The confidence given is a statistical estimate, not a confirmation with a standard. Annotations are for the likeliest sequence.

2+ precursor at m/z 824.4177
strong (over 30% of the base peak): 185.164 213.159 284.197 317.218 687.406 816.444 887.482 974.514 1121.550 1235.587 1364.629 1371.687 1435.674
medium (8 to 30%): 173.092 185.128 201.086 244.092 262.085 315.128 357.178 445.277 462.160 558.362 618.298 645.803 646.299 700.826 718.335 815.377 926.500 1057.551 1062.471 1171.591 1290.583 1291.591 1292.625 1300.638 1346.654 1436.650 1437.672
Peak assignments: y3 = 317.218 | y4 = 445.277 | y5 = 558.362 | y6 = 687.406 | y7 = 816.444 | y8 = 887.482 | y9 = 974.514 | y10 = 1121.550 | y11 = 1235.587 | y11++ = 618.298 | y12 = 1364.629 | y13 = 1435.674 | y13++ = 718.335 | b2 = 213.159 | b3 = 284.197 | y10-CH4SO = 1057.551 | y11-CH4SO = 1171.591 | y12-CH4SO = 1300.638 | a2 = 185.164 | internal AE-CO = 173.092 | internal IA = 185.128 | internal AE = 201.086 | internal EN = 244.092 | internal NM(+15.99) = 262.085 | internal AEN = 315.128
Candidates:
#1 VIAENM(+15.99)SAEEIQGLK	secure, 99%
Chemical formula: C69H118N18O26S
Mass error: +1.4 ppm
Bond coverage: 11 of 14
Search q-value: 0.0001
Order not shown by the fragments: V1-I2, G13-K15

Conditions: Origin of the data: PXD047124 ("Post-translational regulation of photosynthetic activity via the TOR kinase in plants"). organism=Nicotiana benthamiana. Sample details: material: leaf; treatment: biotin labelling; extract: streptavidin enrichment of biotinylated proteins. Peptides were produced with trypsin as the protease. Fragmentation by HCD; spectra measured on Q Exactive.